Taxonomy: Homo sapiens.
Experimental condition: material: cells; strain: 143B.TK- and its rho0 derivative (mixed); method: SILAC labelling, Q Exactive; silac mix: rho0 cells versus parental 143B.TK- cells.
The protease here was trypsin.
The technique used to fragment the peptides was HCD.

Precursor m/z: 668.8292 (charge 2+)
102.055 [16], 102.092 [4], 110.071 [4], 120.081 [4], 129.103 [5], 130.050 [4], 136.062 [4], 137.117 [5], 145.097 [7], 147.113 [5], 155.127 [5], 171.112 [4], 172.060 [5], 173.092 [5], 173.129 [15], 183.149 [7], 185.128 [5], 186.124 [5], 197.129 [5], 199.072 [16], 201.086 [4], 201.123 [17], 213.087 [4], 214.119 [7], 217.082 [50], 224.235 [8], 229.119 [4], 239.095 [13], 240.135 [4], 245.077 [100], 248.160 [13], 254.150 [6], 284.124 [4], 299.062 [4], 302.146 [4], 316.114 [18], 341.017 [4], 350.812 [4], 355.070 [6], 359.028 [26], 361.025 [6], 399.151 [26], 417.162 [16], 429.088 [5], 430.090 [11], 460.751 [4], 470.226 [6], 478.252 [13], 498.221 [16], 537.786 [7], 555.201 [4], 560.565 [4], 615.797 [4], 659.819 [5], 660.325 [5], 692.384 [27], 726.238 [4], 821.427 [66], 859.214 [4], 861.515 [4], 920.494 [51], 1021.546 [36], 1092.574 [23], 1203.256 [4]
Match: N(+0.98)EATVETLTETK, secure
Modified residues: deamidation on N1
Molecular formula: C55H93N13O25
Theoretical neutral mass: 1335.6406 Da
Precursor mass error: +2.5 ppm
Intensity explained: 71%
Cleavages seen: 8 of 11
Protein: ATP-dependent RNA helicase DDX24 (DDX24, Q9GZR7)
Protein positions: 556-567
Taxon: Homo sapiens
Neutral mass: 1335.644 Da
Order taken from the database: N1-E2, T7-L8, T9-E10
Ions assigned: 147.113 y(1)+ | 248.160 y(2)+ | 478.252 y(4)+ | 692.384 y(6)+ | 821.427 y(7)+ | 920.494 y(8)+ | 460.751 y(8)++ | 1021.546 y(9)+ | 1092.574 y(10)+ | 245.077 b(2)+ | 316.114 b(3)+ | 417.162 b(4)+ | 129.103 y(1)-H2O+ | 537.786 y(10)-H2O++ | 399.151 b(4)-H2O+ | 498.221 b(5)-H2O+ | 217.082 a(2)+ | 659.819 p-H2O++ | 145.097 int(AT-CO) | 173.092 int(AT) | 173.129 int(TV-CO) | 201.086 int(EA) | 201.123 int(TV) | 229.119 int(VE) | 102.055 imm. E | 660.325 p-H2O++ isotope